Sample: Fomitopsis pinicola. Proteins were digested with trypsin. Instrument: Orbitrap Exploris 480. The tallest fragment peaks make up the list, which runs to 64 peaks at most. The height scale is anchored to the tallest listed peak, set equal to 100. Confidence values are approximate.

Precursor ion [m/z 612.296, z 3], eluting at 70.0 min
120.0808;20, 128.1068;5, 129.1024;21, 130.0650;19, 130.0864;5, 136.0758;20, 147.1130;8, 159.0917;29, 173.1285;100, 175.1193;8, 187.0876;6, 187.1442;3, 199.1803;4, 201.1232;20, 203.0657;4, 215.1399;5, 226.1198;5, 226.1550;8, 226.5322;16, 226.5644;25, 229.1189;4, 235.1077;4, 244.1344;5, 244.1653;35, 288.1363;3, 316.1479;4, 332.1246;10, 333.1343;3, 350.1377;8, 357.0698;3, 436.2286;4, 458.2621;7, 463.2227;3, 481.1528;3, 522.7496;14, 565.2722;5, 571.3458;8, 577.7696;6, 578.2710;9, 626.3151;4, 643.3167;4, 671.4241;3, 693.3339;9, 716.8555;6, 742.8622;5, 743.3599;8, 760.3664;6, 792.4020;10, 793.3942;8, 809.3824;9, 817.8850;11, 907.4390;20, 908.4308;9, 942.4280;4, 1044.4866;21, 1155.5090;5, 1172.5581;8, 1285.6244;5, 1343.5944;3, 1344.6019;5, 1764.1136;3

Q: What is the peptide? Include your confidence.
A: SLDSFLQHDVQEFNR
Assignment confidence: 99%

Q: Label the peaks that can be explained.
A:
120.0808: immonium F
173.1285: a2
175.1193: y1
201.1232: b2
203.0657: internal-DS
229.1189: internal-LD
235.1077: internal-SF
316.1479: b3
332.1246: internal-DSF-H2O
350.1377: internal-DSF
436.2286: y3
463.2227: internal-LDSF
522.7496: y8++
565.2722: y4
577.7696: y9-H2O++
578.2710: y9-NH3++
643.3167: y10++
693.3339: y5
716.8555: y11++
760.3664: y12++
792.4020: y6
809.3824: y13-NH3++
817.8850: y13++
907.4390: y7
1044.4866: y8
1155.5090: y9-NH3
1172.5581: y9
1285.6244: y10

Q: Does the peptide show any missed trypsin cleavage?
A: No.

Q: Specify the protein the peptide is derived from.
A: ubiquitinyl hydrolase 1 (DAEQUDRAFT_377961, A0A165P3J1, Daedalea quercina), residues 278 to 292; number of other genes with the same peptide: 1.

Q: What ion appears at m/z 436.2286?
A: The ion observed at m/z 436.2286 is y3. It represents the last 3 residues (FNR), charge 1+.

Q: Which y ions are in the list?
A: y1, y3, y4, y5, y6, y7, y8, y9, y10, y11, y12 and y13.